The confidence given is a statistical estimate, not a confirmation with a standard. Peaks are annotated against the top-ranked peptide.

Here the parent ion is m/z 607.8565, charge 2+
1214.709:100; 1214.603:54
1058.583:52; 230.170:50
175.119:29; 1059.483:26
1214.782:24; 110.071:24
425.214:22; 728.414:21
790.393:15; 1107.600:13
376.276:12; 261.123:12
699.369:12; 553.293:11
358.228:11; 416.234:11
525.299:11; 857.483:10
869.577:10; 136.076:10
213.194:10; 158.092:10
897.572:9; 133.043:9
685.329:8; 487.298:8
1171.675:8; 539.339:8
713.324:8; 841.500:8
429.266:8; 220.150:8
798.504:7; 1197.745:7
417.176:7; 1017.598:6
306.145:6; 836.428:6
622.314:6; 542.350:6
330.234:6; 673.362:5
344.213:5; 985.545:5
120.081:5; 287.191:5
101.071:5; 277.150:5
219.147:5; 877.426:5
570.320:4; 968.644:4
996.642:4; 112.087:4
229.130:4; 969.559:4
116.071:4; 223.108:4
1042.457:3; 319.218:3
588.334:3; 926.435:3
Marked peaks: 175.119 [y1+ +R]; 487.298 [y4+ +LQA]; 673.362 [y6+ +GE]; 857.483 [y8+ +AL]; 358.228 [b1+ +[TMT6plex]-Q]; 429.266 [b2+ +A]; 542.350 [b3+ +L]; 728.414 [b5+ +GE]; 841.500 [b6+ +L]; 969.559 [b7+ +Q]; 158.092 [y1-NH3+]; 229.130 [y2-NH3+]; 330.234 [a1+]; 1214.709 [precursor+]; 101.071 [imm. Q]; 112.087 [imm. R-NH3]; 230.170 [whole tag]
Assignment: [TMT6plex]-QALGELQAR (prob. 99%)
Mods: a TMT 6/10/11-plex tag on the N-terminus; Theoretical neutral mass: 1213.6982 Da; Mass error: +0.2 ppm; Backbone bonds with an ion: 7 of 8; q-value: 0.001; Organism: Homo sapiens; Order taken from the database: G4-E5

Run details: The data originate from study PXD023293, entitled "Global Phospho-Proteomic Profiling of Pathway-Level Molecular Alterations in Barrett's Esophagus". Biological source: Homo sapiens. The sample: material: esophageal biopsy; multiplexed: Barrett's esophagus, paired adjacent normal and non-Barrett's control biopsies. Cleavage enzyme: trypsin. The mass spectrometer was Q Exactive HF-X. These are deconvoluted peaks, so an ion of higher charge, the precursor included, can appear at its 1+ m/z.